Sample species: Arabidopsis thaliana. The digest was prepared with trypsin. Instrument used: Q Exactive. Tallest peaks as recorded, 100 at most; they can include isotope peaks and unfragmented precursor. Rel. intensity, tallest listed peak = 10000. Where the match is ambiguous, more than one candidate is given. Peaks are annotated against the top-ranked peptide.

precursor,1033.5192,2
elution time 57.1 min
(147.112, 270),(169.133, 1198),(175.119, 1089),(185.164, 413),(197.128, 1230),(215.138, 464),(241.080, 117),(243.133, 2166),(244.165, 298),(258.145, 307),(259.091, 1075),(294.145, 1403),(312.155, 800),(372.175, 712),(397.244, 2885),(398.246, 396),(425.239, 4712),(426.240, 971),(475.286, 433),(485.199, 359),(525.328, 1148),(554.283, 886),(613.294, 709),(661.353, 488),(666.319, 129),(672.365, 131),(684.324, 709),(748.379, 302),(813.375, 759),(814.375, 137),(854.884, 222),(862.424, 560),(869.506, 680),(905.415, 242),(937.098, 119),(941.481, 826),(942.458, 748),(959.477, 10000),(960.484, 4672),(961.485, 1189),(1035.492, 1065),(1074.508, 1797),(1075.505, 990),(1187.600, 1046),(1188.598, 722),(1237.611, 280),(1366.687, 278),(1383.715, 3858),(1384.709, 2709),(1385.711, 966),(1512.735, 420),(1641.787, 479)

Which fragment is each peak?
- 147.112: y1
- 475.286: y4
- 661.353: y6
- 748.379: y7
- 862.424: y8
- 959.477: y9
- 1074.508: y10
- 1187.600: y11
- 1383.715: y13
- 1512.735: y14
- 1641.787: y15
- 312.155: b3
- 425.239: b4
- 554.283: b5
- 258.145: y2-H2O
- 941.481: y9-H2O
- 942.458: y9-NH3
- 1366.687: y13-NH3
- 294.145: b3-H2O
- 397.244: a4
- 169.133: PV-CO internal
- 197.128: PV internal
- 215.138: IE-CO internal
- 241.080: EE-H2O internal
- 243.133: IE internal
- 259.091: EE internal
- 372.175: IEE internal
- 485.199: PNSGE internal
- 613.294: PNSGEK internal
- 398.246: a4 iso1
- 426.240: b4 iso1
- 960.484: y9 iso1
- 961.485: y9 iso2
- 1075.505: y10 iso1
- 1188.598: y11 iso1
- 1384.709: y13 iso1
- 1385.711: y13 iso2

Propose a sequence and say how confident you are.
[Gln->pyro-Glu]-QTVIEEPVIDPNSGEKAEK
Confidence: high

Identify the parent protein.
V-type proton ATPase subunit a3 (VHA-a3, Q8W4S4), residues 222 to 240 (not unique: other genes encoding it, 3).

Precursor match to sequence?
By calculation the m/z is 1033.5180, which means an error of +1.1 ppm.